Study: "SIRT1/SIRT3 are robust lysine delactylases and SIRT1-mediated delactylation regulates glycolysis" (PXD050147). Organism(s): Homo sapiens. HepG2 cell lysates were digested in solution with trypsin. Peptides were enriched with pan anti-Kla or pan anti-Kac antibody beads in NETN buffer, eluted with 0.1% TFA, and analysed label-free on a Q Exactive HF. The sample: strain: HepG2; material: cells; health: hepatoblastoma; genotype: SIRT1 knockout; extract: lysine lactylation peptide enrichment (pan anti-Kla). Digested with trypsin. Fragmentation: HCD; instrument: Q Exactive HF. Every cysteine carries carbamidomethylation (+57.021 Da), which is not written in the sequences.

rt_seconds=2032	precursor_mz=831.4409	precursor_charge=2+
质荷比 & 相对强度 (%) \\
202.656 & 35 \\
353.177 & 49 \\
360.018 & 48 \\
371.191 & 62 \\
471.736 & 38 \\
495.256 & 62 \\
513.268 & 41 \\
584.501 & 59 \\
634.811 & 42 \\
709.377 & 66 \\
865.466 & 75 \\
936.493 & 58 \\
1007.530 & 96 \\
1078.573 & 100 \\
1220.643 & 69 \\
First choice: APTTAAAAAAGVSSTK(+72.02)SK
Match probability: 0.35
Measured neutral mass: 1660.867 Da
Annotated peaks:
353.177	b4-H2O
371.191	b4
495.256	b6-H2O
513.268	b6
709.377	y6
865.466	y8
936.493	y9
1007.530	y10
1078.573	y11
1220.643	y13